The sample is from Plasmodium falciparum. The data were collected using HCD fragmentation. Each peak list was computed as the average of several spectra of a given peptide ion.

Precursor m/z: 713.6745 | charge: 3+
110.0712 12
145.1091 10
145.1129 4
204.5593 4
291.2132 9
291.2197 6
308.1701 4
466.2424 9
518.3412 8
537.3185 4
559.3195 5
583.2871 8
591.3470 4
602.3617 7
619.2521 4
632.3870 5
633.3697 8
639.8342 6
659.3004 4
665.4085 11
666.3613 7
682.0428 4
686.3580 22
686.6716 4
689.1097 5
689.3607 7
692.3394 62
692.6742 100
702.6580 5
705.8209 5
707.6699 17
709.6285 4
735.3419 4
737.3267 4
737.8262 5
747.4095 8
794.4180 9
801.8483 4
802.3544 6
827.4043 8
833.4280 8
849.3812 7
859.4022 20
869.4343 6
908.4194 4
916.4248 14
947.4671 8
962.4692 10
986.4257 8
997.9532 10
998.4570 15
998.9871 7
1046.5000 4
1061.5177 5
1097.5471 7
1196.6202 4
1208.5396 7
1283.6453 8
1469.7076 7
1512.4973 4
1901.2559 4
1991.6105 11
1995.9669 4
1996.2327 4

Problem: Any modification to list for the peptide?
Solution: Yes, list an iTRAQ 4-plex tag on the N-terminus, oxidation on M13 and an iTRAQ 4-plex tag on K15.

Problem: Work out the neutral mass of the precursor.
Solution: The neutral mass is 2138.002 Da, from (m/z − 1.00728) × 3.

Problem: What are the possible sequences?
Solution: [iTRAQ4plex]-YNPSENIMDHQEM[Oxidation]VK[iTRAQ4plex] - 99%

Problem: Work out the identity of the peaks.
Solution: 110.0712 is immonium H | 145.1091 is whole tag | 291.2132 is y1 | 308.1701 is b1 | 466.2424 is y6 2+ | 537.3185 is y3 | 602.3617 is y4-CH4SO | 666.3613 is y4 | 692.3394 is parent-CH4SO 3+ | 692.6742 is parent-CH4SO 3+ isotope | 707.6699 is parent-H2O 3+ | 735.3419 is b5 | 737.3267 is b11 2+ | 737.8262 is b11 2+ isotope | 794.4180 is y5 | 801.8483 is b12 2+ | 802.3544 is y12-NH3 2+ | 827.4043 is y13-CH4SO 2+ | 849.3812 is b6 | 859.4022 is y13 2+ | 916.4248 is y14 2+ | 962.4692 is b7 | 1046.5000 is y7 | 1208.5396 is b9 | 1469.7076 is y11-CH4SO

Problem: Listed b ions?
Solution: b1, b5, b6, b7, b9, b11 and b12.